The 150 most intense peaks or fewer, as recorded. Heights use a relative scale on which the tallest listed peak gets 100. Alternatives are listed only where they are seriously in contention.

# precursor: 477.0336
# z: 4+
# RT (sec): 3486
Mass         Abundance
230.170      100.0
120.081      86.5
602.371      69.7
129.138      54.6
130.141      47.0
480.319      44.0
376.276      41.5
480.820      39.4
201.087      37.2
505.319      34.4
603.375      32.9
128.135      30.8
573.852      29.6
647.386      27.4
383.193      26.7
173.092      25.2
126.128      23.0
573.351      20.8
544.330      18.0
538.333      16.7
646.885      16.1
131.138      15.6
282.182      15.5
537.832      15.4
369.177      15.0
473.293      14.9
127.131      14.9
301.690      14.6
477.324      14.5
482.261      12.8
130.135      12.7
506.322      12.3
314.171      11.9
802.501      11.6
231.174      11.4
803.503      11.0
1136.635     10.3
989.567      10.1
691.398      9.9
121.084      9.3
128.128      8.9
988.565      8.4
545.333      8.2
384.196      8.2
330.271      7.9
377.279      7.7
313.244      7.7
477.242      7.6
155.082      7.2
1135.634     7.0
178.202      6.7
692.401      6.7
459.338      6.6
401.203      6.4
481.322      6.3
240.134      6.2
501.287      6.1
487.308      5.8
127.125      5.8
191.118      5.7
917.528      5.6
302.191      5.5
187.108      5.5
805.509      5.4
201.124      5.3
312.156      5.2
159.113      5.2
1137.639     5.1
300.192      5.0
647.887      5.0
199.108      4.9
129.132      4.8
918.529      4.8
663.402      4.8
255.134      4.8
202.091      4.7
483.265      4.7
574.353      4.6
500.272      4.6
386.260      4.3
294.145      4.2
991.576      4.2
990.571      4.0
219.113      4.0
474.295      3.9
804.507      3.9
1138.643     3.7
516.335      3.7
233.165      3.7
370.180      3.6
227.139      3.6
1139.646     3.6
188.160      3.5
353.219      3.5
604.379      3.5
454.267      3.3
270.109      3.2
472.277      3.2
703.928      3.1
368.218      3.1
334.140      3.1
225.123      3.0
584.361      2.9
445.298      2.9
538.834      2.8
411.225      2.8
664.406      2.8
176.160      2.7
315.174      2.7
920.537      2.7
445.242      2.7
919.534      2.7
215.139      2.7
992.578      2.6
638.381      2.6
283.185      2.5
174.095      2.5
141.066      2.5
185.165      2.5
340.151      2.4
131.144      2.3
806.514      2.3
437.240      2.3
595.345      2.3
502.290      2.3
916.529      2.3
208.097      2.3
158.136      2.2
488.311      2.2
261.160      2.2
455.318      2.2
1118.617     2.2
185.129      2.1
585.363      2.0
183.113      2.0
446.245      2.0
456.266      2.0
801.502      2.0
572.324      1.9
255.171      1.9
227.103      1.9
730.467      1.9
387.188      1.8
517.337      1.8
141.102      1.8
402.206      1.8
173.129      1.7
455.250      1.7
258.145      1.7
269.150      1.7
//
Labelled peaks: 376.276 is y1; 505.319 is y2; 602.371 is y3; 301.690 is y3++; 480.319 is y4++; 537.832 is y5++; 573.351 is y6++; 646.885 is y7++; 201.087 is b2; 314.171 is b3; 401.203 is b4; 500.272 is b5; 487.308 is y2-H2O; 584.361 is y3-H2O; 383.193 is b4-H2O; 482.261 is b5-H2O; 595.345 is b6-H2O; 173.092 is a2; 472.277 is a5; 159.113 is int. SV-CO; 173.129 is int. LS-CO; 183.113 is int. LS-H2O; 187.108 is int. SV; 191.118 is int. FA-CO; 199.108 is int. PE-CO; 201.124 is int. LS; 219.113 is int. FA; 227.103 is int. PE; 233.165 is int. IF-CO; 261.160 is int. IF; 282.182 is int. LSV-H2O; 300.192 is int. LSV; 334.140 is int. FAD; 445.298 is int. DK[TMT6plex]-CO; 455.318 is int. K[TMT6plex]P; 473.293 is int. DK[TMT6plex]; 544.330 is int. ADK[TMT6plex]; 691.398 is int. FADK[TMT6plex]; 120.081 is immonium F; 230.170 is cleaved tag; 126.128 is reporter; 127.125 is reporter; 127.131 is reporter; 128.128 is reporter; 128.135 is reporter; 129.132 is reporter; 129.138 is reporter; 130.135 is reporter; 130.141 is reporter; 131.138 is reporter; 131.144 is reporter; 121.084 is immonium F isotope; 174.095 is a2 isotope; 202.091 is b2 isotope; 231.174 is cleaved tag isotope; 283.185 is int. LSV-H2O isotope; 302.191 is y3++ isotope; 315.174 is b3 isotope; 377.279 is y1 isotope; 384.196 is b4-H2O isotope; 402.206 is b4 isotope; 474.295 is int. DK[TMT6plex] isotope; 480.820 is y4++ isotope; 481.322 is y4++ 2nd isotope; 483.265 is b5-H2O isotope; 488.311 is y2-H2O isotope; 506.322 is y2 isotope; 538.333 is y5++ isotope; 538.834 is y5++ 2nd isotope; 545.333 is int. ADK[TMT6plex] isotope; 573.852 is y6++ isotope; 574.353 is y6++ 2nd isotope; 585.363 is y3-H2O isotope; 603.375 is y3 isotope; 604.379 is y3 2nd isotope; 692.401 is int. FADK[TMT6plex] isotope
Match: AELSVIFADK[TMT6plex]PEK[TMT6plex] (firm)
Mods: a TMT 6/10/11-plex tag on K10 and a TMT 6/10/11-plex tag on K13
Cleavages seen: 11 of 12
Precursor neutral mass: 1904.105 Da
Residues the ladder does not order: A1-E2

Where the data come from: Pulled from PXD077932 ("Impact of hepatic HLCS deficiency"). Species: Mus musculus. The proteins had been digested by trypsin. Mass spectrometer Orbitrap Fusion Lumos, fragmentation HCD.